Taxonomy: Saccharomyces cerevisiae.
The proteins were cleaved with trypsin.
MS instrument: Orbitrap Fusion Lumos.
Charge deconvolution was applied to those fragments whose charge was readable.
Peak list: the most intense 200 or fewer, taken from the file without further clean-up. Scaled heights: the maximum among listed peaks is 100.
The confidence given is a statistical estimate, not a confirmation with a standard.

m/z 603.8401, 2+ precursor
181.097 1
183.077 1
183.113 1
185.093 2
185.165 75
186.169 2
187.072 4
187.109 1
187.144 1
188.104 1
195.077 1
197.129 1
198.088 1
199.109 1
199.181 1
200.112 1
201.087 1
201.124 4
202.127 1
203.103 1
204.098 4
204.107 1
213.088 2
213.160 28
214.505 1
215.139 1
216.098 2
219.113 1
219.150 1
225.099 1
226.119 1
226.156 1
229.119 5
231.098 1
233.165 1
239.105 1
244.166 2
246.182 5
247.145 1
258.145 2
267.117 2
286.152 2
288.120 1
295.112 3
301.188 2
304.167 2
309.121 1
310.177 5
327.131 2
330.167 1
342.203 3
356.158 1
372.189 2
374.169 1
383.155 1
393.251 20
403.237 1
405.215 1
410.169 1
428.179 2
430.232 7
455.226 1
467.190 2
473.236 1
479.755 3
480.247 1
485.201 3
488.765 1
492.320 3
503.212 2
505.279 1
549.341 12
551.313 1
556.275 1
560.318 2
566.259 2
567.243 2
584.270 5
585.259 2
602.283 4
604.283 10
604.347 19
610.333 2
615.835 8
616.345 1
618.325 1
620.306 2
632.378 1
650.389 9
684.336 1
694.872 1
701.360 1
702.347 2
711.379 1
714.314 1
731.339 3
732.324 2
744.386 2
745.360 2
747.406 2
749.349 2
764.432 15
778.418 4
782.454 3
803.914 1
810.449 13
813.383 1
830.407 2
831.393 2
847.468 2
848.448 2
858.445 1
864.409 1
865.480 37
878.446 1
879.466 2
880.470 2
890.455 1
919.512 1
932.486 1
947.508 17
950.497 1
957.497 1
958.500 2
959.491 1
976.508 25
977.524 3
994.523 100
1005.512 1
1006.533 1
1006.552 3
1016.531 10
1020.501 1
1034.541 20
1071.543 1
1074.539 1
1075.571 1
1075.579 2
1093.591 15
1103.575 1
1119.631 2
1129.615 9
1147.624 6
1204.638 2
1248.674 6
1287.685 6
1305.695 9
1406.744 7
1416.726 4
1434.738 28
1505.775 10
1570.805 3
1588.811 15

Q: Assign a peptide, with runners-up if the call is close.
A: LVETNTGVFVK
How sure: 0.99

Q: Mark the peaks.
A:
- a2+, 185.165
- a2+ M+1, 186.169
- internal TN-CO, 188.104
- internal TN-H2O, 198.088
- internal VE-CO, 201.124
- internal VE-CO M+1, 202.127
- internal ET-CO, 203.103
- internal ET-H2O, 213.088
- b2+, 213.160
- internal TN, 216.098
- internal VF-CO, 219.150
- internal VE, 229.119
- internal ET, 231.098
- y2+, 246.182
- internal VF, 247.145
- internal TGV, 258.145
- internal GVF, 304.167
- internal VET, 330.167
- b3+, 342.203
- internal NTGV, 372.189
- internal TNTG, 374.169
- y3+, 393.251
- internal GVFV, 403.237
- internal TGVF, 405.215
- y4+, 492.320
- y5+, 549.341
- y6-H2O+, 632.378
- y6+, 650.389
- y7-NH3+, 747.406
- y7+, 764.432
- y8-H2O+, 847.468
- y8-NH3+, 848.448
- y8+, 865.480
- y9-H2O+, 976.508
- y9+, 994.523
- y10-H2O+, 1075.579
- y10+, 1093.591

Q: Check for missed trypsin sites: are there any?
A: No site was missed.

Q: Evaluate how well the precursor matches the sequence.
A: Taking 603.8401 as the calculated m/z, the error equals 0.0 ppm.

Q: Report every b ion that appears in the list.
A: b2 and b3.